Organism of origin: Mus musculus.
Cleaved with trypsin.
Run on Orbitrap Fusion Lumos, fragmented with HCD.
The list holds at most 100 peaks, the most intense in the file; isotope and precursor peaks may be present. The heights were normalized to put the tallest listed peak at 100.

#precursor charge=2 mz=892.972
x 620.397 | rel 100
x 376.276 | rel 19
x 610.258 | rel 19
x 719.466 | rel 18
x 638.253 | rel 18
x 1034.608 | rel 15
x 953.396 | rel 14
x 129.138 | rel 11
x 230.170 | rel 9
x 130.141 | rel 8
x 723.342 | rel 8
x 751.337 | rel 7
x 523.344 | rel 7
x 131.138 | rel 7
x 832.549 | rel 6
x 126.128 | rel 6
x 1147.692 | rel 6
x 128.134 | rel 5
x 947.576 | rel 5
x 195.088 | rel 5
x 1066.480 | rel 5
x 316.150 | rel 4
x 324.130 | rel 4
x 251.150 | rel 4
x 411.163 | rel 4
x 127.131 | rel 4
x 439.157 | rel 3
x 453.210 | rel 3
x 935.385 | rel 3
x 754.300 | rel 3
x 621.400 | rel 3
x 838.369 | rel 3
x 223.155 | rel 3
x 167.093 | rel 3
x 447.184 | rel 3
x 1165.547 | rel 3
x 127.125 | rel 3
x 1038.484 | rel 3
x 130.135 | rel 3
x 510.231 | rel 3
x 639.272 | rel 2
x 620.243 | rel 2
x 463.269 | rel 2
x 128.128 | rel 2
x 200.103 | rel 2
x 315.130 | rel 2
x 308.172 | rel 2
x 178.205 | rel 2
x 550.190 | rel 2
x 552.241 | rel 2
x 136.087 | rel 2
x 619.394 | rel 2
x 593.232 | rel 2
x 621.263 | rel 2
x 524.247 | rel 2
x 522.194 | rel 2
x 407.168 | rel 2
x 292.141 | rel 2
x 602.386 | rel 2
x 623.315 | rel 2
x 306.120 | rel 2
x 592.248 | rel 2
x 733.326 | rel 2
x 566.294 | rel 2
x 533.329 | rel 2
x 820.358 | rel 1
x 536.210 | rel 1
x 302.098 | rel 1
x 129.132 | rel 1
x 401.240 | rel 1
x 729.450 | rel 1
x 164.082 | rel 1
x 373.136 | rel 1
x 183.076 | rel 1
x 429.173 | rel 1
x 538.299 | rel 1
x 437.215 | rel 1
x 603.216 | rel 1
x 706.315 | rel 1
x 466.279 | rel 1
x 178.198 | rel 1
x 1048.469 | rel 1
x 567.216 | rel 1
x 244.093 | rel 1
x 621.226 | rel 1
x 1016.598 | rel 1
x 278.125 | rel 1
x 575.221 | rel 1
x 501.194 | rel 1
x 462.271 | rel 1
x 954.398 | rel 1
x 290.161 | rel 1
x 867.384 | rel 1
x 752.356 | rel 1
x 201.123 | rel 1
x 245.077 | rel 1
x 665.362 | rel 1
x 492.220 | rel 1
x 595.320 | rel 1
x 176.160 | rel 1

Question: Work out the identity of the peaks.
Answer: 376.276 -> y1 +K[TMT6plex], 523.344 -> y2 +F, 620.397 -> y3 +P, 719.466 -> y4 +V, 832.549 -> y5 +I, 947.576 -> y6 +D, 1034.608 -> y7 +S, 1147.692 -> y8 +L, 200.103 -> b2 +AQ, 315.130 -> b3 +D, 501.194 -> b5 +EG, 638.253 -> b6 +H, 751.337 -> b7 +L, 838.369 -> b8 +S, 953.396 -> b9 +D, 1066.480 -> b10 +I, 1165.547 -> b11 +V, 602.386 -> y3-H2O, 1016.598 -> y7-H2O, 183.076 -> b2-NH3, 620.243 -> b6-H2O, 621.226 -> b6-NH3, 733.326 -> b7-H2O, 820.358 -> b8-H2O, 935.385 -> b9-H2O, 1048.469 -> b10-H2O, 610.258 -> a6, 723.342 -> a7, 1038.484 -> a10, 167.093 -> int(GH-CO), 195.088 -> int(GH), 201.123 -> int(LS), 223.155 -> int(HL-CO), 244.093 -> int(QD), 245.077 -> int(DE), 251.150 -> int(HL), 302.098 -> int(DEG), 306.120 -> int(EGH-H2O), 308.172 -> int(GHL), 316.150 -> int(LSD), 324.130 -> int(EGH), 373.136 -> int(QDE), 437.215 -> int(EGHL), 439.157 -> int(DEGH), 453.210 -> int(HLSD), 230.170 -> cleaved tag, 126.128 -> reporter, 127.125 -> reporter, 127.131 -> reporter, 128.128 -> reporter, 128.134 -> reporter, 129.132 -> reporter, 129.138 -> reporter, 130.135 -> reporter, 130.141 -> reporter, 131.138 -> reporter, 621.400 -> y3 isotope, 954.398 -> b9 isotope

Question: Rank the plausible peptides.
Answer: AQDEGHLSDIVPFK[TMT6plex]
Probability: 99%

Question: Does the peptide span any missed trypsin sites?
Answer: None.

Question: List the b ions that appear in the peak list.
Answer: b2, b3, b5, b6, b7, b8, b9, b10 and b11.